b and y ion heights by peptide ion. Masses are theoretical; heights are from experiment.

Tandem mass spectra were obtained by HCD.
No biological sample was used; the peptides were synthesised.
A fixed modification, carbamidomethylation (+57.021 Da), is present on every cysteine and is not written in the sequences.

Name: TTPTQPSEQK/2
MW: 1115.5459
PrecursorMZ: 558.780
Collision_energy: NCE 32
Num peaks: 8
203.1026 22 b2
275.1714 9 y2
409.2061 8 y7^2
457.7325 100 y8^2
588.2988 64 y5
716.3574 15 y6
817.4050 16 y7
914.4578 55 y8

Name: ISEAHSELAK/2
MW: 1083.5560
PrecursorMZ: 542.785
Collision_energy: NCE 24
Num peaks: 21
147.1128 16 y1
201.1234 21 b2
218.1499 9 y2
330.1660 8 b3
331.2340 7 y3
342.6874 2 y6^2
378.2060 7 y7^2
401.2031 5 b4
442.7273 42 y8^2
460.2766 2 y4
486.2433 100 y9^2
538.2620 9 b5
547.3086 15 y5
625.2940 2 b6
684.3675 28 y6
754.3366 9 b7
755.4046 21 y7
867.4207 12 b8
884.4472 29 y8
938.4578 16 b9
971.4792 30 y9

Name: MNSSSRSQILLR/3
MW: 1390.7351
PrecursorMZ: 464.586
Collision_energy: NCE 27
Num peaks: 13
175.1190 8 y1
246.0907 9 b2
288.2030 2 y2
333.1227 1 b3
401.2871 4 y3
443.2851 1 y7^2
486.8011 13 y8^2
514.3712 3 y4
530.3171 14 y9^2
573.8331 89 y10^2
630.8546 100 y11^2
729.4617 1 y6
878.3785 1 b8

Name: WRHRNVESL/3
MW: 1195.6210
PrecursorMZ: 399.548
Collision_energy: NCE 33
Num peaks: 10
110.0706 2 Imm-H
132.1019 43 y1
219.1339 18 y2
318.6775 11 b4^2
343.1877 7 b2
375.6990 54 b5^2
425.2332 23 b6^2
480.2466 2 b3
489.7545 100 b7^2
533.2705 20 b8^2

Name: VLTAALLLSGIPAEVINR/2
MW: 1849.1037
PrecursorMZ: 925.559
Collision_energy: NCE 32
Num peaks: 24
175.1190 7 y1
213.1598 8 b2
289.1619 7 y2
314.2074 6 b3
385.2445 4 b4
402.2459 9 y3
456.2816 27 b5
501.3144 13 y4
569.3657 36 b6
630.3569 2 y5
682.4498 22 b7
701.3940 2 y6
795.5339 7 b8
798.4468 100 y7
882.5659 1 b9
911.5309 16 y8
939.5873 1 b10
968.5524 69 y9
1055.5844 86 y10
1168.6685 59 y11
1281.7526 31 y12
1394.8365 14 y13
1465.8737 5 y14
1536.9108 2 y15

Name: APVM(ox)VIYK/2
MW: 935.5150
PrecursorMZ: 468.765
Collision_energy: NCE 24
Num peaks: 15
147.1128 6 y1
169.0972 9 b2
268.1656 2 b3
310.1761 6 y2
384.7198 3 y6^2
415.2010 1 b4
423.2602 2 y3
433.2462 100 y7^2
514.2694 2 b5
522.3286 3 y4
627.3535 5 b6
669.3640 9 y5
768.4324 17 y6
790.4167 3 b7
865.4852 6 y7

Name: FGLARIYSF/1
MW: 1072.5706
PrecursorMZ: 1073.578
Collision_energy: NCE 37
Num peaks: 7
166.0863 9 y1
205.0972 33 b2
318.1812 57 b3
389.2183 28 b4
545.3195 50 b5
908.4988 15 b8
926.5094 100 y8

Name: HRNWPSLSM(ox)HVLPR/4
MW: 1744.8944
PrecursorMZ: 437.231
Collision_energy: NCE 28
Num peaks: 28
175.1190 16 y1
204.6087 6 b3^2
242.6657 2 y4^2
272.1717 36 y2
294.1673 2 b2
297.6484 35 b4^2
311.1952 19 y5^2
346.1748 14 b5^2
384.7129 2 y6^2
384.8780 20 y10^3
385.2558 100 y3
389.6908 15 b6^2
408.2102 13 b3
421.5331 21 b10^3
428.2289 18 y7^2
446.2328 9 b7^2
454.5559 8 b11^3
484.3242 75 y4
484.7709 3 y8^2
489.7488 19 b8^2
528.2869 30 y9^2
536.9525 8 y13^3
563.2665 16 b9^2
576.8134 35 y10^2
594.2896 31 b4
621.3831 21 y5
631.7960 19 b10^2
855.4506 4 y7

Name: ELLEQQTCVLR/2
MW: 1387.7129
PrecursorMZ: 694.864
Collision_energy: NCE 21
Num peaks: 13
175.1190 63 y1
243.1339 100 b2
288.2030 72 y2
356.2180 26 b3
452.7371 26 y7^2
485.2606 34 b4
547.3021 30 y4
573.8004 100 y9^2
648.3497 48 y5
776.4083 72 y6
904.4669 71 y7
1033.5095 75 y8
1146.5936 38 y9

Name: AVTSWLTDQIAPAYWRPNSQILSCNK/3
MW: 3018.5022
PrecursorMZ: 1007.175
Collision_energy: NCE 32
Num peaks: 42
147.1128 6 y1
171.1128 41 b2
261.1557 24 y2
272.1605 18 b3
359.1925 11 b4
421.1864 28 y3
508.2184 58 y4
545.2719 12 b5
621.3025 30 y5
658.3559 9 b6
658.8406 7 y11^2
734.3865 9 y6
751.8802 8 y12^2
759.4036 2 b7
833.4119 10 y13^2
862.4451 4 y7
868.9305 3 y14^2
874.4305 4 b8
917.4568 100 y15^2
949.4772 3 y8
952.9754 85 y16^2
1002.4891 5 b9
1009.5175 26 y17^2
1073.5468 27 y18^2
1131.0602 28 y19^2
1143.5687 4 b20^2
1160.5729 17 y10
1181.5841 60 y20^2
1186.6102 3 b11
1238.1261 35 y21^2
1256.6528 3 b22^2
1316.6740 9 y11
1331.1658 9 y22^2
1374.6818 3 y23^2
1380.1841 2 b24^2
1425.2056 3 y24^2
1474.7399 3 y25^2
1502.7533 6 y12
1665.8165 4 y13
1736.8538 3 y14
1833.9065 27 y15
1904.9436 8 y16

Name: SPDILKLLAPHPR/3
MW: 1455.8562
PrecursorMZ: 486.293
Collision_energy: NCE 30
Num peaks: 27
175.1190 10 y1
185.0921 21 b2
205.1190 5 y3^2
253.6453 69 y4^2
272.1717 30 y2
289.1639 17 y5^2
300.1190 22 b3
345.7059 7 y6^2
384.2367 4 b7^2
402.2480 7 y7^2
409.2306 13 y3
413.2031 16 b4
466.2954 21 y8^2
476.2973 10 b9^2
506.2834 100 y4
522.8375 26 y9^2
526.2871 9 b5
577.3205 37 y5
579.3795 14 y10^2
636.8929 56 y11^2
654.3821 7 b6
685.4194 10 y12^2
690.4045 20 y6
767.4662 11 b7
803.4886 13 y7
880.5502 7 b8
951.5873 10 b9